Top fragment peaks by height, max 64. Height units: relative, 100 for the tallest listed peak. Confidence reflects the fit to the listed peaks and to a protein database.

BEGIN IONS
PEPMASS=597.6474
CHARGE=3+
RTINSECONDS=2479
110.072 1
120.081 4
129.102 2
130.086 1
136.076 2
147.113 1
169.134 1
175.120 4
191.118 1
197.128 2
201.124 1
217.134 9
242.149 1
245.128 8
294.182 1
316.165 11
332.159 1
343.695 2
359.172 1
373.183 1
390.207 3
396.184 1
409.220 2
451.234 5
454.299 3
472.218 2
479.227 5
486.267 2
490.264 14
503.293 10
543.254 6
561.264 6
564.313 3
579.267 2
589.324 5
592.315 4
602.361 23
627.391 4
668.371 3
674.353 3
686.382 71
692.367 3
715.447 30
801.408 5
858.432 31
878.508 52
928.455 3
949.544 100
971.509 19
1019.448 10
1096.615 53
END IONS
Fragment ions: [(686.382, "y6"), (858.432, "y8"), (971.509, "y9"), (490.264, "y4"), (561.264, "b6-H2O"), (589.324, "y5"), (801.408, "y7"), (175.120, "y1"), (120.081, "imm. F"), (668.371, "y6-H2O"), (692.367, "b7"), (674.353, "b7-H2O"), (579.267, "b6"), (486.267, "y9++"), (343.695, "y6++"), (332.159, "b3-H2O")]
Best match: TTFASAIQIGDPVSIDR [0.99]
Modifications: none
Molecular formula: C78H127N21O27
Error: -0.4 ppm
Intensity explained: 33%
Bonds covered: 9 of 16
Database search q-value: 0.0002
Precursor neutral mass: 1789.920 Da

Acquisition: Sample origin: Polytomella sp. SAG 198.80. Protein digestion was performed with trypsin. Instrument | Q Exactive HF.